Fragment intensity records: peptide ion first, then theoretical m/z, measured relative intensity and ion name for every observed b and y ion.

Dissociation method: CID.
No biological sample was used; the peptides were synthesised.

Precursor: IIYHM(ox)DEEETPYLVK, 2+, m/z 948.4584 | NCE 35
359.265;4.2[y3] 390.239;0.6[b3] 425.239;1.9[y7++] 522.329;2.6[y4] 524.226;2.0[b8++] 527.298;4.5[b4] 554.282;1.3[y9++] 619.381;42.6[y5] 639.271;3.0[b10++] 674.333;13.2[b5]
685.313;11.9[y11++] 687.798;3.6[b11++] 720.429;17.2[y6] 753.843;58.6[y12++] 769.329;14.3[b12++] 789.360;11.4[b6] 825.871;11.2[b13++] 835.374;100.0[y13++] 849.472;13.1[y7] 875.406;4.5[b14++]
891.916;12.4[y14++] 918.403;19.1[b7] 978.514;13.3[y8] 1047.445;6.9[b8] 1107.557;15.8[y9] 1176.488;16.3[b9] 1222.584;28.5[y10] 1277.535;29.6[b10] 1369.619;49.2[y11] 1374.588;1.5[b11]
1506.678;9.7[y12] 1537.651;9.2[b12] 1650.736;14.3[b13]

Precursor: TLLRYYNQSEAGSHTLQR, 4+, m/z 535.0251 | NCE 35
152.092;0.1[y2++] 175.119;0.9[y1] 215.139;22.2[b2] 218.794;0.2[y5+++] 242.666;0.5[b4++] 247.805;0.1[y6+++] 259.158;0.3[y4++] 266.812;0.2[y7+++] 290.491;0.3[y8+++] 303.178;1.0[y2]
324.197;0.9[b5++] 327.688;2.7[y5++] 328.223;2.3[b3] 362.516;3.9[y10+++] 371.204;1.6[y6++] 399.714;13.1[y7++] 405.202;8.7[y11+++] 405.729;8.7[b6++] 416.262;2.0[y3] 435.233;37.0[y8++]
443.216;6.2[y12+++] 462.751;9.3[b7++] 484.324;2.2[b4] 497.571;1.8[y13+++] 499.754;34.5[y9++] 517.309;11.8[y4] 526.780;100.0[b8++] 540.930;0.5[b14+++] 543.270;26.3[y10++] 570.296;10.5[b9++]
574.613;0.6[b15+++] 607.300;10.4[y11++] 612.308;1.3[b16+++] 634.817;4.5[b10++] 647.388;5.5[b5] 654.368;1.8[y5] 664.321;13.8[y12++] 670.336;3.8[b11++] 679.348;6.2[y17+++] 741.400;0.7[y6]
742.362;0.6[b13++] 745.853;2.3[y13++] 798.422;1.2[y7] 810.451;4.1[b6] 827.384;1.4[y14++] 861.416;0.2[b15++] 869.459;1.4[y8] 905.435;0.6[y15++] 924.494;3.0[b7] 998.501;0.1[y9]
1018.519;0.1[y17++] 1052.552;0.9[b8] 1085.533;0.1[y10] 1139.584;0.2[b9] 1213.592;0.1[y11] 1268.627;0.1[b10]

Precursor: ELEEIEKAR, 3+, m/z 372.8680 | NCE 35
175.119;4.0[y1] 187.629;7.1[y3++] 243.134;10.7[b2] 246.156;10.6[y2] 252.150;13.2[y4++] 308.692;89.7[y5++] 372.177;0.1[b3] 374.251;5.7[y3] 436.224;0.1[b7++] 437.735;100.0[y7++]
471.743;0.1[b8++] 494.277;0.8[y8++] 501.219;0.3[b4] 503.294;10.6[y4] 614.303;0.1[b5] 616.378;0.2[y5] 745.420;0.1[y6]

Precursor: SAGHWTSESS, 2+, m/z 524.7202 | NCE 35
159.076;0.7[b2] 193.082;13.9[y2] 216.098;1.2[b3] 270.122;0.8[b5++] 322.124;2.6[y3] 353.157;4.7[b4] 364.162;0.6[b7++] 409.157;9.1[y4] 417.175;1.4[y7++] 428.683;9.9[b8++]
445.686;6.8[y8++] 472.199;100.0[b9++] 481.204;7.3[y9++] 510.204;14.1[y5] 539.236;3.7[b5] 640.284;11.1[b6] 696.284;3.1[y6] 727.316;6.4[b7] 833.342;0.9[y7] 856.358;41.5[b8]
890.364;2.9[y8] 943.390;7.6[b9] 961.401;0.2[y9]

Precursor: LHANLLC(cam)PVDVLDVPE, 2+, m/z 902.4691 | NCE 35
322.187;0.1[b3] 344.182;2.6[y3] 436.230;0.5[b4] 459.209;0.6[y4] 460.245;0.5[b8++] 509.779;0.8[b9++] 549.314;1.2[b5] 567.292;1.4[b10++] 572.293;2.8[y5] 616.826;2.2[b11++]
662.398;9.7[b6] 671.361;1.7[y6] 673.368;2.5[b12++] 730.882;15.4[b13++] 780.416;33.3[b14++] 786.388;2.6[y7] 822.429;25.0[b7] 828.943;6.7[b15++] 845.927;1.4[y15++] 885.456;5.6[y8]
919.482;0.8[b8] 982.509;10.6[y9] 1018.550;5.4[b9] 1133.577;4.3[b10] 1142.540;7.2[y10] 1232.646;8.1[b11] 1255.624;0.6[y11] 1345.730;7.2[b12] 1368.708;0.3[y12] 1460.757;6.4[b13]
1482.751;0.1[y13] 1553.788;0.5[y14] 1559.825;100.0[b14] 1656.878;0.2[b15]

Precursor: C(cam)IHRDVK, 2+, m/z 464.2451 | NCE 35
147.113;9.0[y1] 246.181;56.2[y2] 259.158;1.3[y4++] 274.122;4.2[b2] 284.145;2.9[b4++] 341.658;6.8[b5++] 361.208;4.3[y3] 384.230;5.2[y6++] 391.192;16.6[b6++] 411.181;8.0[b3]
517.309;4.2[y4] 567.282;2.9[b4] 654.368;14.5[y5] 682.309;100.0[b5] 767.452;0.4[y6] 781.377;21.0[b6]

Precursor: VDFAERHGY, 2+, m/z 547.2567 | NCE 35
182.081;1.5[y1] 215.103;3.9[b2] 239.103;5.1[y2] 266.635;0.1[y4++] 331.156;0.6[y5++] 362.171;4.6[b3] 366.675;3.1[y6++] 376.162;5.2[y3] 428.209;9.5[b7++] 433.208;2.0[b4]
440.209;100.0[y7++] 456.720;22.4[b8++] 497.723;28.9[y8++] 532.263;12.9[y4] 562.251;2.0[b5] 661.305;16.5[y5] 718.352;7.5[b6] 732.342;20.4[y6] 855.411;8.9[b7] 879.411;12.2[y7]
912.432;0.7[b8] 994.438;3.5[y8]